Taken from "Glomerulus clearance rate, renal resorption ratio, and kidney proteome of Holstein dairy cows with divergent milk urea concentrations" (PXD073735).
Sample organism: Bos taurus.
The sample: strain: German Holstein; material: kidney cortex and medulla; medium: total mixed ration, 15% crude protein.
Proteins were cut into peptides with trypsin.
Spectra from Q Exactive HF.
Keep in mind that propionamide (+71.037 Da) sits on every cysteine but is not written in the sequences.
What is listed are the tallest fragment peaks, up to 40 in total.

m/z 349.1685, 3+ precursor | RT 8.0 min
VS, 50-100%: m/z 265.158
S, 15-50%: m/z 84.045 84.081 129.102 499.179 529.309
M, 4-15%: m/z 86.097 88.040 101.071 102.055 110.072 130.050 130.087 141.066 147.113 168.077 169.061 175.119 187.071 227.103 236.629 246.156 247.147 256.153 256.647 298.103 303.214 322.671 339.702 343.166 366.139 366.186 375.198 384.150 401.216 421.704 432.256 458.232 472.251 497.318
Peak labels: y1 +K at 147.11 | y2 +R at 303.21 | y3 +E at 432.26 | y4 +P at 529.31 | y4^2 at 265.16 | y5^2 +D at 322.67 | y6^2 +S at 366.19 | y1-H2O at 129.10 | y1-NH3 at 130.09 | y4-H2O^2 at 256.15 | y4-NH3^2 at 256.65 | y7-H2O^2 at 421.70 | b2-H2O at 168.08 | b2-NH3 at 169.06 | b3-NH3 at 298.10 | b4-H2O at 384.15 | b5-H2O at 499.18 | a1 at 101.07 | parent-H2O^3 at 343.17 | GE internal at 187.07 | PE internal at 227.10 | imm E-H2O at 84.05 | imm K-NH3 at 84.08 | imm D at 88.04 | imm E at 102.06
Leading candidate: QGESDPERK
Probability correct: 0.99
Modified residues: none
Elemental formula: C41H68N14O18
Precursor error: +0.1 ppm
Neutral mass: 1044.484 Da